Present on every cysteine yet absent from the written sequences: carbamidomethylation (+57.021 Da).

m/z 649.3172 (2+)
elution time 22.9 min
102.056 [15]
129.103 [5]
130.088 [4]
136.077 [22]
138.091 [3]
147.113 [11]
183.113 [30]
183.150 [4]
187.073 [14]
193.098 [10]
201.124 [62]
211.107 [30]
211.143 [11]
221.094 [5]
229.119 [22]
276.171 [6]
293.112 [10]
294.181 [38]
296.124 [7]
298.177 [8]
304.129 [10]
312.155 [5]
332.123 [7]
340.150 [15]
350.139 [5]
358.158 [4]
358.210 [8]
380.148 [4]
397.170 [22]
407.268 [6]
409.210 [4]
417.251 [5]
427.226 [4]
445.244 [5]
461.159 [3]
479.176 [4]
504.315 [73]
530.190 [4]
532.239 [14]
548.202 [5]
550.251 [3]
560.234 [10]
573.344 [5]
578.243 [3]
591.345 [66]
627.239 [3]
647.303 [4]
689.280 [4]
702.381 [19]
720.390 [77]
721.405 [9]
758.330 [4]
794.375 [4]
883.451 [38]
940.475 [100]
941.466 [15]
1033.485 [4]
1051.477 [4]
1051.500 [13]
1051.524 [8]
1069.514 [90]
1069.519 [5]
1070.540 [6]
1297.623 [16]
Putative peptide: EVEGYESPLFK (prob. 99%)
Monoisotopic mass: 1296.6238 Da; Matched intensity: 73%; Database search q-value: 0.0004; Measured neutral mass: 1296.620 Da; Order not fixed by the main ion series: E1-V2
Ions assigned:
940.475 y8
720.390 y6
504.315 y4
591.345 y5
201.124 a2
294.181 y2
883.451 y7
211.107 b2-H2O
136.077 immonium Y
229.119 b2
397.170 b4-H2O
702.381 y6-H2O
1297.623 precursor
340.150 b3-H2O
102.056 a1
1051.500 y9-H2O
211.143 int(PL)
147.113 y1
293.112 int(YE)
560.234 b5-H2O
193.098 int(GY-CO)
358.210 int(PLF)
298.177 int(SPL)
407.268 y3
276.171 y2-H2O
129.103 y1-H2O
573.344 y5-H2O
221.094 int(GY)
1069.519 y9
445.244 int(SPLF)
358.158 b3
183.150 int(PL-CO)
479.176 int(EGYE)
689.280 b6-H2O
130.088 y1-NH3
578.243 b5
550.251 a5

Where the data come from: Sample: Taenia hydatigena. The study compares the proteomes of two parts of the larval cyst (Cysticercus tenuicollis) of the canine tapeworm Taenia hydatigena: the scolex (CS) and the cyst without the scolex (CWS). The cysts were collected from the mesentery of slaughtered sheep and profiled by label-free LC-MS/MS, with selected proteins validated by Western blotting. Cleaved with trypsin. For these measurements the instrument was TripleTOF 5600.